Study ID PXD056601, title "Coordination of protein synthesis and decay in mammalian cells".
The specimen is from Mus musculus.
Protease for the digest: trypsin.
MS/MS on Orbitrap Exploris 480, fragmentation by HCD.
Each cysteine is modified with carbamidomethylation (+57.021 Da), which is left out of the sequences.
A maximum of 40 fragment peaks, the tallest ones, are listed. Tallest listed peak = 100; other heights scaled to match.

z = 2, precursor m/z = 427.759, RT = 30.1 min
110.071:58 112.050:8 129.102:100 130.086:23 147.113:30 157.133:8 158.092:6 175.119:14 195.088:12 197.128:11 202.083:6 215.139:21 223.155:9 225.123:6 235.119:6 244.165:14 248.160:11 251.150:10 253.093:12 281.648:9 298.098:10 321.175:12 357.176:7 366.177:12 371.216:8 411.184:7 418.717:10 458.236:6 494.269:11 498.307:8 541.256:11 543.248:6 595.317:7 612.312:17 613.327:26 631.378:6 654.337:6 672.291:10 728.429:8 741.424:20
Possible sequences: {"IKDHITK": 0.99}
Elemental formula: C38H67N11O11
Explained intensity: 54%
Cleavages seen: 6 of 6
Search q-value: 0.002
Precursor neutral mass: 853.503 Da
Order not fixed by the main ion series: none
Fragment ions:
147.113  y(1) +K
248.160  y(2) +T
498.307  y(4) +HI
613.327  y(5) +D
741.424  y(6) +K
371.216  y(6)++
494.269  b(4)
129.102  y(1)-H2O
130.086  y(1)-NH3
595.317  y(5)-H2O
366.177  int(DHI)
110.071  immonium H